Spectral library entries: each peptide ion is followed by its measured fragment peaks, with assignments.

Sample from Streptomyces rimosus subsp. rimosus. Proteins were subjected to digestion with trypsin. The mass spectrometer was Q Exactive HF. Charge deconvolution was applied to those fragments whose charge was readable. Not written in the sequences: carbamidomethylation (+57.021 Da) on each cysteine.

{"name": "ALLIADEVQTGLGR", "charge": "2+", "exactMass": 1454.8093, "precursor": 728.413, "peakList": [[1045.531, 100, "y_10"], [185.129, 61, "b_2"], [298.214, 51, "b_3"], [998.512, 48], [974.494, 47, "y_9"], [1158.615, 38, "y_11"], [157.134, 25, "a_2"], [859.466, 25, "y_8"], [730.425, 18, "y_7"], [199.181, 16, "internal LL-CO"], [631.355, 16, "y_6"], [344.146, 15, "internal DEV"], [175.120, 12, "y_1"], [215.103, 12], [187.108, 11], [120.081, 11], [1271.696, 11, "y_12"], [503.296, 11, "y_5"], [110.072, 9], [227.176, 9, "internal LL"], [253.192, 9], [855.386, 8], [256.166, 8], [1350.660, 8], [965.455, 8], [901.469, 8], [183.150, 8], [402.247, 7, "y_4"], [232.143, 7, "y_2"], [1027.515, 7, "y_10-H2O"], [369.251, 7], [136.076, 6], [876.488, 6], [875.485, 6], [1029.450, 5], [138.056, 5], [216.098, 5], [762.396, 5], [411.299, 5, "b_4"], [211.145, 5], [740.358, 5], [201.124, 5], [133.061, 5], [1239.585, 5], [841.452, 5, "y_8-H2O"], [159.092, 4], [1111.592, 4], [614.324, 4, "y_6-NH3"], [101.072, 4, "imm(Q)"], [129.103, 4], [383.303, 4, "a_4"], [173.129, 4], [1083.549, 4], [1205.654, 3], [102.056, 3, "imm(E)"], [330.183, 3], [741.443, 3], [818.385, 3], [607.321, 3], [1138.580, 3], [776.413, 3], [836.468, 3], [316.115, 3, "internal ADE"], [847.488, 3]]}
Confidence: 99%